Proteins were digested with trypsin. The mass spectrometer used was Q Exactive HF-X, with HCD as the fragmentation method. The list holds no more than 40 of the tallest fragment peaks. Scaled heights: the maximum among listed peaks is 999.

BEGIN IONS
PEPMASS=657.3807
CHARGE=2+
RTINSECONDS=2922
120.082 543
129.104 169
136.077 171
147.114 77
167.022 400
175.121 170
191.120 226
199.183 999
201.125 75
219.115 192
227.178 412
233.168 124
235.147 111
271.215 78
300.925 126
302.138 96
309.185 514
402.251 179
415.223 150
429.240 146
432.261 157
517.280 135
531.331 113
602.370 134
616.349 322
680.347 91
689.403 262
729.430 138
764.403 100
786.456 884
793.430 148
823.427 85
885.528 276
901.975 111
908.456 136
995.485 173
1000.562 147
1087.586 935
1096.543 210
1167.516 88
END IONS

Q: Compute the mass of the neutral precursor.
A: That works out to 1312.747 Da: (m/z − 1.00728) × 2.

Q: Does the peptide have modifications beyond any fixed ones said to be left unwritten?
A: No reportable modification.

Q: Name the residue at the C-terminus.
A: Arginine (R).

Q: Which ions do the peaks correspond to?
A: 175.121 y1 +R, 402.251 y3 +VQ, 517.280 y4 +D, 616.349 y5 +V, 729.430 y6 +I, 786.456 y7 +G, 885.528 y8 +V, 1000.562 y9 +D, 1087.586 y10 +S, 227.178 b2 +LI, 429.240 b4 +SD, 199.183 a2, 201.125 internal-IS, 302.138 internal-SDV, 415.223 internal-ISDV

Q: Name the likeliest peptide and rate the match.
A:
- LISDVGIVDVQR	near certain, 99%
Looks chimeric with: FATSDLNDLYR (2+, m/z 657.83): 219.115 b2, 680.347 y5, 793.430 y6, 908.456 y7, 995.485 y8, 1096.543 y9